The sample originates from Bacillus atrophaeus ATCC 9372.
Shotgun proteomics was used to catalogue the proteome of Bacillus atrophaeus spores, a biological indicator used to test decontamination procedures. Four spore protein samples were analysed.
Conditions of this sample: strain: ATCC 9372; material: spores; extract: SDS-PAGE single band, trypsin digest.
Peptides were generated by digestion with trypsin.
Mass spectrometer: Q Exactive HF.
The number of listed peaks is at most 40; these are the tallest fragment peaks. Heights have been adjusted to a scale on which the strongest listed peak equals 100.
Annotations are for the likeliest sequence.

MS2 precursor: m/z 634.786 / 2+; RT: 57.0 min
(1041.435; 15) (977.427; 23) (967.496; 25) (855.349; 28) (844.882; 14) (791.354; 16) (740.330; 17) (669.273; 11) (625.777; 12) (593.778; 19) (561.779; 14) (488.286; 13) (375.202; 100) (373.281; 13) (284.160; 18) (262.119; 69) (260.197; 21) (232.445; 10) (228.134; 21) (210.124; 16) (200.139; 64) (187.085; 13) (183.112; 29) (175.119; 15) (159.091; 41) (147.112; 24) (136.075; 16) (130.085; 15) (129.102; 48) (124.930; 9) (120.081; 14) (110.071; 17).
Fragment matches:
129.102  y1-H2O
130.085  y1-NH3
147.112  y1
159.091  Imm-W
200.139  a2
210.124  b2-H2O
228.134  b2
375.202  y3-H2O
625.777  parent-H2O++
740.330  y6
791.354  y7-CH4SO
855.349  y7
1041.435  y8
Call: QVWDAEM[Oxidation]VM[Oxidation]K (confidence 90%)
Modifications: oxidation on M7 and oxidation on M9
Calculated monoisotopic mass: 1267.5577 Da
Intensity explained: 53%
Bond coverage: 4 of 9
Order taken from the database: Q1-V2, A5-M9